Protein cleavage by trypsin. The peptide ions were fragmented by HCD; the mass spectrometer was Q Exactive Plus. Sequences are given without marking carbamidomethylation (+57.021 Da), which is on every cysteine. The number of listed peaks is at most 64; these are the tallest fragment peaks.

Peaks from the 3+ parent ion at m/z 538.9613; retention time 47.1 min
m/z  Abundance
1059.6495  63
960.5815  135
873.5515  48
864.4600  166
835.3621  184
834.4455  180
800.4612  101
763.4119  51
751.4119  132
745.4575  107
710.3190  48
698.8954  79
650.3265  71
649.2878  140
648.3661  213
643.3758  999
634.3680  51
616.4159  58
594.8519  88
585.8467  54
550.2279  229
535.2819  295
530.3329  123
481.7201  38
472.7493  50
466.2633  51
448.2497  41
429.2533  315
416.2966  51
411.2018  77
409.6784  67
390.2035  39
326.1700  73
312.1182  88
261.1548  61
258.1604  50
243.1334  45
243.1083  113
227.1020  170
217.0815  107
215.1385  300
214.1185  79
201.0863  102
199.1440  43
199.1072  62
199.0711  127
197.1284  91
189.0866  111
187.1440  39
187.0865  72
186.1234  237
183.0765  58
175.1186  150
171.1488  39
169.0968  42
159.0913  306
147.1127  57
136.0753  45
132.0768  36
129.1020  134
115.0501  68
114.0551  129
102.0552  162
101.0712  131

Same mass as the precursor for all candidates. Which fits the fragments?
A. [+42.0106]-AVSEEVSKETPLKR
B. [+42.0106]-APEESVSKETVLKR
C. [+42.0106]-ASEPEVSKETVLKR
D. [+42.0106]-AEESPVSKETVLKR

It is C, [+42.0106]-ASEPEVSKETVLKR. Compare the matched b and y ions: 4 for A, 10 for B, 13 for C and 10 for D.

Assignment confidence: 99%
Identified fragments:
m/z 175.1186: y1
m/z 416.2966: y3
m/z 616.4159: y5
m/z 745.4575: y6
m/z 873.5515: y7
m/z 960.5815: y8
m/z 1059.6495: y9
m/z 530.3329: y9++
m/z 594.8519: y10++
m/z 643.3758: y11++
m/z 429.2533: y11+++
m/z 751.4119: y13++
m/z 114.0551: b1
m/z 201.0863: b2
m/z 585.8467: y10-H2O++
m/z 634.3680: y11-H2O++
m/z 698.8954: y12-H2O++
m/z 183.0765: b2-H2O
m/z 312.1182: b3-H2O
m/z 326.1700: internal PEV
m/z 102.0552: imm E